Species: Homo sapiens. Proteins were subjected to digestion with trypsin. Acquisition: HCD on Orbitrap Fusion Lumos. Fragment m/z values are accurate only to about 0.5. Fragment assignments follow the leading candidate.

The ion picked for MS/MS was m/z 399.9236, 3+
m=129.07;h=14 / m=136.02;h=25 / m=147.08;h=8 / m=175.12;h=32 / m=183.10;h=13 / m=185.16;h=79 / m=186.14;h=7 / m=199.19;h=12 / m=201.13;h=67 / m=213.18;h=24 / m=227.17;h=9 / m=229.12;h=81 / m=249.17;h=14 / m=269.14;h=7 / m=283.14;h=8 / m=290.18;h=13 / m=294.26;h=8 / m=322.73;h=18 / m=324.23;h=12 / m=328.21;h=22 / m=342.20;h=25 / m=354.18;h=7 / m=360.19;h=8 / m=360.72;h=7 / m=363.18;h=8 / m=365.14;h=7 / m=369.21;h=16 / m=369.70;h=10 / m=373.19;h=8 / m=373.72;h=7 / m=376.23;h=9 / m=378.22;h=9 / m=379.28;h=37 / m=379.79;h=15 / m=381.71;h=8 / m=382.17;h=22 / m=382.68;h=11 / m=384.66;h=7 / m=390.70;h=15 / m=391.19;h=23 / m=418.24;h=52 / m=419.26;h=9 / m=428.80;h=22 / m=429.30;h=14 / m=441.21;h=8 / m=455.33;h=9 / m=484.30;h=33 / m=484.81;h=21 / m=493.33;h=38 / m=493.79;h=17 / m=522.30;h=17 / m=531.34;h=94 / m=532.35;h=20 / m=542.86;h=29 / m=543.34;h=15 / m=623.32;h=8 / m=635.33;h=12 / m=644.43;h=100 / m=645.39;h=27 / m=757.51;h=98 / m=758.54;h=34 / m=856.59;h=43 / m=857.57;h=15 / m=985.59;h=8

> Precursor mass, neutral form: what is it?
1196.749 Da, found by subtracting 1.00728 from the m/z and multiplying the difference by 3.

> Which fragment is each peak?
- 644.43: y5
- 757.51: y6
- 531.34: y4
- 185.16: a2
- 418.24: y3
- 856.59: y7
- 493.33: y8^2+
- 379.28: y6^2+
- 758.54: y6 isotope
- 175.12: y1
- 542.86: y9^2+
- 645.39: y5 isotope
- 342.20: b3
- 213.18: b2
- 428.80: y7^2+
- 532.35: y4 isotope
- 322.73: y5^2+
- 857.57: y7 isotope
- 390.70: b7^2+
- 290.18: y2
- 324.23: b3-H2O
- 419.26: y3 isotope
- 441.21: b4
- 985.59: y8

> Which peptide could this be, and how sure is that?
  IVEVLLIKDR 99%